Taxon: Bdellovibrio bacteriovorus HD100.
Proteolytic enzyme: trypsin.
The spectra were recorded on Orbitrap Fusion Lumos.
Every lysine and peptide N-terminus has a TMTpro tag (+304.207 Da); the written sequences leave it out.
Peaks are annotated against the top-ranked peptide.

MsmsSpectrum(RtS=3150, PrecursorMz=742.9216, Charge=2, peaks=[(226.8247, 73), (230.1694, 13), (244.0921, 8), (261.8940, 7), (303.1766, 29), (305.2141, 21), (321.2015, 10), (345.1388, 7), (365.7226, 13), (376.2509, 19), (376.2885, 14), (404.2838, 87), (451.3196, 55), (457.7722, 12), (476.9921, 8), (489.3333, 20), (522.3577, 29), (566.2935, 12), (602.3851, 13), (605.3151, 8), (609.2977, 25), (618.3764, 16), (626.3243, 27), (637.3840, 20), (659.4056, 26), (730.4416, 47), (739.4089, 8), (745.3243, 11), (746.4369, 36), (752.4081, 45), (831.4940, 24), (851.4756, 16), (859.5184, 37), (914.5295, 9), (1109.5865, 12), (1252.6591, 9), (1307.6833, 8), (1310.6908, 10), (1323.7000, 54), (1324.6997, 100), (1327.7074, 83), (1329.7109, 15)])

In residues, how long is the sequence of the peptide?
Length: 10 residues.

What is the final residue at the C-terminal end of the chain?
Arginine (R).

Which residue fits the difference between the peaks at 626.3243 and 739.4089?
It works out to 113.0846, which fits leucine or isoleucine (L/I) (residue mass 113.0841).

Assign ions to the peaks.
303.1766 (y2), 305.2141 (whole tag), 376.2509 (b1), 489.3333 (b2), 609.2977 (y5-17), 618.3764 (b3), 626.3243 (y5), 739.4089 (y6), 746.4369 (b4), 859.5184 (b5), 1109.5865 (y9)

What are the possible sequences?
{"ALEQLPPEQR": "99%"}
Looks chimeric with: VPTGATTQDAEVDDAK, charge 3, m/z 742.73; its peaks: 451.3196 (y1), 522.3577 (y2), 602.3851 (b3), 637.3840 (y3), 659.4056 (b4), 730.4416 (b5), 752.4081 (y4), 851.4756 (y5)